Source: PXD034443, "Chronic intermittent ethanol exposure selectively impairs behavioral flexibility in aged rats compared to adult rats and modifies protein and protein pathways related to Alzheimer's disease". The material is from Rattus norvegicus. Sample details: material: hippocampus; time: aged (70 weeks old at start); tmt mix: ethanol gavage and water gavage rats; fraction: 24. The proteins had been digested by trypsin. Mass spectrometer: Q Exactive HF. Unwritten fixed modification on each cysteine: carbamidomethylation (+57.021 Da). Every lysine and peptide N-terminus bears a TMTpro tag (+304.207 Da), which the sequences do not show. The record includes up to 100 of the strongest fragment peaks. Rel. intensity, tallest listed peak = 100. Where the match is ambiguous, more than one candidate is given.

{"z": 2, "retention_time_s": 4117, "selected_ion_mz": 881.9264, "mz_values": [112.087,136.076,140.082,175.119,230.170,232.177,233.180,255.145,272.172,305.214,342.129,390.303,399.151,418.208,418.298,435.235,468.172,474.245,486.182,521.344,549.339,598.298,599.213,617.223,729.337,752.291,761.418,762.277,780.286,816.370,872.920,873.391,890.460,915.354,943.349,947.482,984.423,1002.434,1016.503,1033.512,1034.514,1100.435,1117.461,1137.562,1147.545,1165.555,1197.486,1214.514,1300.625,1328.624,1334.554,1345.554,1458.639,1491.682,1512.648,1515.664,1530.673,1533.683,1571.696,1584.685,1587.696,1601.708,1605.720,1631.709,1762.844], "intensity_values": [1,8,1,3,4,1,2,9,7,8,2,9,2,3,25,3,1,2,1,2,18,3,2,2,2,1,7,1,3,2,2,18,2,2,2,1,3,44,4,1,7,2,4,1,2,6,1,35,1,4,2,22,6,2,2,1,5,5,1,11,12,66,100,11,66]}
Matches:
  LMPDEGSMYYPR (0.99)
Mods: only the fixed ones
Formula: C72[13C]7H120N16[15N]2O23S2
Theoretical neutral mass: 1761.8391 Da
Matched intensity: 58%
Bond coverage: 11 of 11
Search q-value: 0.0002
Protein match: Ganglioside-induced differentiation-associated protein 1 (Gdap1, D4A5X7)
Order not shown by the fragments: none
Peak assignments: 175.12 [y1+]; 272.17 [y2+]; 435.24 [y3+]; 598.30 [y4+]; 729.34 [y5+]; 816.37 [y6+]; 873.39 [y7+]; 1002.43 [y8+]; 1117.46 [y9+]; 1214.51 [y10+]; 1345.55 [y11+]; 418.30 [b1+]; 549.34 [b2+]; 761.42 [b4+]; 890.46 [b5+]; 947.48 [b6+]; 1034.51 [b7+]; 1165.56 [b8+]; 1328.62 [b9+]; 1491.68 [b10+]; 255.15 [y2-NH3+]; 418.21 [y3-NH3+]; 984.42 [y8-H2O+]; 1100.44 [y9-NH3+]; 1197.49 [y10-NH3+]; 1016.50 [b7-H2O+]; 1147.55 [b8-H2O+]; 390.30 [a1+]; 521.34 [a2+]; 1137.56 [a8+]; 1300.63 [a9+]; 872.92 [precursor-H2O++]; 1762.84 [precursor+]; 342.13 [internal-PDE]; 399.15 [internal-PDEG]; 486.18 [internal-PDEGS]; 617.22 [internal-PDEGSM]; 112.09 [immonium R-NH3]; 136.08 [immonium Y]; 305.21 [intact tag]